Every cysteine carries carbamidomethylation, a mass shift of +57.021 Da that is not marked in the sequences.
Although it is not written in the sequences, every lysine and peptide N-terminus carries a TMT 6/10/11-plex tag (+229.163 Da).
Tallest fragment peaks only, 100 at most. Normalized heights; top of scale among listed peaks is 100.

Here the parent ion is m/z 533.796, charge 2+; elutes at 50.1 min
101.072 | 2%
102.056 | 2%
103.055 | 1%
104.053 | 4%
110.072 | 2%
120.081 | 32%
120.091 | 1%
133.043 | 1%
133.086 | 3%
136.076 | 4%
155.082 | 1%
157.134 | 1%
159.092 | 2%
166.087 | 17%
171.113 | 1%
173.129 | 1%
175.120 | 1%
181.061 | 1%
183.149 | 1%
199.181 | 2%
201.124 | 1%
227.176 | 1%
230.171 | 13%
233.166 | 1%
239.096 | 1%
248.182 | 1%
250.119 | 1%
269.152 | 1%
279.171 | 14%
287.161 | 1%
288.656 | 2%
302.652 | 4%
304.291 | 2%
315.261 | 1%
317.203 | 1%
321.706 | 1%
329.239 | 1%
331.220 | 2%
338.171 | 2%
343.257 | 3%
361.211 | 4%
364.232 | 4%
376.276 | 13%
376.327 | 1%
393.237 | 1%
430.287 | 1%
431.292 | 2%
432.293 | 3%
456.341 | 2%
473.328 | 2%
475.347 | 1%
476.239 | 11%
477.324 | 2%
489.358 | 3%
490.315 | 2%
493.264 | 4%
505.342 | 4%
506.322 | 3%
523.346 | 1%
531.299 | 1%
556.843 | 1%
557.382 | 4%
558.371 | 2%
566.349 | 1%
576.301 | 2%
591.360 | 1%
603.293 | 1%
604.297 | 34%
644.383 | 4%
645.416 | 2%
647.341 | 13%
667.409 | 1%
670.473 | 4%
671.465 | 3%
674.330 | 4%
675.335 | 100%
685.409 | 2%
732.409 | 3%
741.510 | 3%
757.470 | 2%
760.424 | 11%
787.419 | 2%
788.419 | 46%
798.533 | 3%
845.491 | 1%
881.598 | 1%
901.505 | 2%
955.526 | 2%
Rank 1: MDQAIIF
Posterior probability: 98%
Mods: only the fixed ones
Monoisotopic mass: 1065.5732 Da
Explained intensity: 68%
Backbone bonds with an ion: 6 of 6
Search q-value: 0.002
Source protein: ATP-dependent RNA helicase DDX1 (Ddx1, Q641Y8)
Residues: 506-512
Peptide ends: one end was not made by the enzyme
Explained peaks: 101.072 (imm. Q) | 104.053 (imm. M) | 120.081 (imm. F) | 166.087 (y1) | 199.181 (int II-CO) | 227.176 (int II) | 230.171 (whole tag) | 279.171 (y2) | 361.211 (b1) | 476.239 (b2) | 576.301 (a3) | 604.297 (b3) | 647.341 (a4) | 675.335 (b4) | 760.424 (a5) | 788.419 (b5) | 901.505 (b6)

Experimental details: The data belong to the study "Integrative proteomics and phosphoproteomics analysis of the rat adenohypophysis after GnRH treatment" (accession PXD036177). Species: Rattus norvegicus. Experimental condition: material: adenohypophysis; multiplexed conditions: negative control and GnRH (gonadorelin) treated. Enzyme: trypsin. The instrument was Q Exactive HF, and the fragmentation method was HCD.